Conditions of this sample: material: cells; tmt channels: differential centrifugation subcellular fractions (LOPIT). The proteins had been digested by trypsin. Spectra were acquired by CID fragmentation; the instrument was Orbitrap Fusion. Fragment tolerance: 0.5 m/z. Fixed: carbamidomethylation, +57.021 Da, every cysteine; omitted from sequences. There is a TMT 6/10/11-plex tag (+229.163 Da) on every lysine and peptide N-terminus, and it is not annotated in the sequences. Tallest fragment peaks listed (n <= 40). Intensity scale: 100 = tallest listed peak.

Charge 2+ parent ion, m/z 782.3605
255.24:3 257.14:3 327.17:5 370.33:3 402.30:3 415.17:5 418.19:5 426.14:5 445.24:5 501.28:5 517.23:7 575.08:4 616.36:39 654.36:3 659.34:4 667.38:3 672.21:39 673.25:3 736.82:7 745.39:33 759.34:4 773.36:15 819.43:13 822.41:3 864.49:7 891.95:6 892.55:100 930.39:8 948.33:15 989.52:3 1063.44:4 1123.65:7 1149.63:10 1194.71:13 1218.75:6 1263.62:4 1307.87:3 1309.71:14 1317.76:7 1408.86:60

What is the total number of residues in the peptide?
Residues: 11.

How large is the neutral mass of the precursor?
Computed: 1562.706 Da. Method: (m/z − 1.00728) × 2.

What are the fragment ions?
255.24 (y2), 415.17 (y3), 575.08 (y4), 672.21 (y5), 819.43 (y6), 948.33 (y7), 1063.44 (y8), 1263.62 (y10), 402.30 (b2), 501.28 (b3), 616.36 (b4), 745.39 (b5), 892.55 (b6), 989.52 (b7), 1149.63 (b8), 1309.71 (b9), 1408.86 (b10), 930.39 (y7-H2O), 864.49 (a6), 773.36 (prec-H2O²⁺), 673.25 (y5 M+1)

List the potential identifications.
ATVDEFPCCVH
ID confidence: 0.99
Runners-up: nothing close

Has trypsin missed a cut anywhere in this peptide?
No.

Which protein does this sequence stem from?
60S ribosomal protein L10 (PAPYR_5334, A0ABQ8UHV8), residues 41 to 51.